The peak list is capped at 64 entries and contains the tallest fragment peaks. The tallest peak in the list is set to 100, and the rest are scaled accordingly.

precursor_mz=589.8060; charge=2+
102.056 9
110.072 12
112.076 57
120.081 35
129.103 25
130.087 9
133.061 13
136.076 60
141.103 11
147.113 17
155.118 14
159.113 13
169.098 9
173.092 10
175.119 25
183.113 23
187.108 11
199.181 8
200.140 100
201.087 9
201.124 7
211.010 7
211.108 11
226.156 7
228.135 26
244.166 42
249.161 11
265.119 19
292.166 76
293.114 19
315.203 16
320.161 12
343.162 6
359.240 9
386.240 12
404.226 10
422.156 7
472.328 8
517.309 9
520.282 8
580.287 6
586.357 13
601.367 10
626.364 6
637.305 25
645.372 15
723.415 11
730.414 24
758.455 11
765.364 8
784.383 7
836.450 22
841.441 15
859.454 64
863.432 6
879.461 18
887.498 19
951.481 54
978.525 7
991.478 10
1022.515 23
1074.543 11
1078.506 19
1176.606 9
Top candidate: NLDSYSIAAPK
P(correct): 99%
Modifications: none
Formula: C52H83N13O18
Precursor mass error: -0.4 ppm
Share of listed intensity explained: 35%
Bond coverage: 7 of 10
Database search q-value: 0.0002
Source protein: Uncharacterized protein (Tb07.10C21.500, Q582G8)
Residues: 160-170
Species: Trypanosoma brucei
Precursor neutral mass: 1177.597 Da
Identified fragments: a2 200.140 | immonium Y 136.076 | y9 951.481 | y2 244.166 | b2 228.135 | y1-H2O 129.103 | y8 836.450 | y1 147.113 | y3 315.203 | y6 586.357 | y4 386.240 | b2-NH3 211.108 | y1-NH3 130.087 | y2-H2O 226.156 | b3 343.162

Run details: The sample analysed here came from Trypanosoma brucei. Sample details: material: cells; time: bloodstream form. Protease used: trypsin. The measurements were made on Q Exactive. The software merged each recognised isotope cluster into one peak at charge 1.